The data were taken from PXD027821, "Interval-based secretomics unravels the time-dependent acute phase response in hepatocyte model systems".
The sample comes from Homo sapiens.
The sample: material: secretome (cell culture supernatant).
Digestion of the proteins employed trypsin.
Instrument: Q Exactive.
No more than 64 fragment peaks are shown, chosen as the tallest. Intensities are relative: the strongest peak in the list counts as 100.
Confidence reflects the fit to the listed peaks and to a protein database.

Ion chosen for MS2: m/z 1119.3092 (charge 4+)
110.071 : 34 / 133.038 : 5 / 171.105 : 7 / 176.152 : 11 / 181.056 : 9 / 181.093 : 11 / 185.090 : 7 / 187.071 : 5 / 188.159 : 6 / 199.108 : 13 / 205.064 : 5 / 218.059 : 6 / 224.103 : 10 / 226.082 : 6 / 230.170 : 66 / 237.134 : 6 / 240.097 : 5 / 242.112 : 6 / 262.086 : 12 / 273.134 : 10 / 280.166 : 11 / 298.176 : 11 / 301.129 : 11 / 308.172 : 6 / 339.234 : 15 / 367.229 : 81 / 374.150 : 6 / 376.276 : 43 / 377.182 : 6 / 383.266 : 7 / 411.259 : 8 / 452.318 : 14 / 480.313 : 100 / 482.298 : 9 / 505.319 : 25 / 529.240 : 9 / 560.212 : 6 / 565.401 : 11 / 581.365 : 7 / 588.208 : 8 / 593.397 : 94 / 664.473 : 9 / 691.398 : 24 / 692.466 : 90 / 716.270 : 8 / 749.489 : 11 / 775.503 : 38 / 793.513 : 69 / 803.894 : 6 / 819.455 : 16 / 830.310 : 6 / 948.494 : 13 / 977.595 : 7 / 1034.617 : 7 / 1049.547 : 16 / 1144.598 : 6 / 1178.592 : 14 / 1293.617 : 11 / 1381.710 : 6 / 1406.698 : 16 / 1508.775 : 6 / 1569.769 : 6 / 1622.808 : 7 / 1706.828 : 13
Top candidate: [+229.1629]-HLIVTPSGC[+57.0215]GEQNM[+15.9949]IGM[+15.9949]TPTVIAVHYLDETEQWEK[+229.1629]
Conf.: 99%
Alternatives: none
Modified residues: a TMT 6/10/11-plex tag on the N-terminus, carbamidomethylation on C9, oxidation on M14, oxidation on M17 and a TMT 6/10/11-plex tag on K35 | Molecular formula: C190[13C]8H311N47[15N]2O62S3 | Calculated mass: 4473.2060 Da | Explained intensity: 89% | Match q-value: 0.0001 | Order taken from the database: P6-S7, C9-Q12, M14-V24
Fragment matches: 110.071: H immonium | 185.090: int(PS) | 187.071: int(GE) | 199.108: int(TP) | 205.064: int(GM[+15.9949]) | 218.059: int(GC[+57.0215]) | 224.103: int(PSG-H2O) | 230.170: whole tag | 237.134: int(VH) | 242.112: int(PSG) | 262.086: int(NM[+15.9949]) | 273.134: int(HY-CO) | 280.166: int(VTP-H2O) | 298.176: int(VTP) | 301.129: int(HY) | 308.172: int(AVH) | 339.234: a1 | 367.229: b1 | 376.276: y1 | 383.266: int(VIAV) | 411.259: int(IVTP) | 452.318: a2 | 480.313: b2 | 482.298: int(PTVIA) | 505.319: y2 | 529.240: int(HYLD) | 565.401: a3 | 581.365: int(PTVIAV) | 588.208: int(PSGC[+57.0215]GE) | 593.397: b3 | 664.473: a4 | 691.398: y3 | 692.466: b4 | 775.503: b5-H2O | 793.513: b5 | 819.455: y4 | 948.494: y5 | 977.595: b7 | 1034.617: b8 | 1049.547: y6 | 1178.592: y7 | 1293.617: y8 | 1406.698: y9 | 1508.775: b12 | 1569.769: y10 | 1622.808: b13 | 1706.828: y11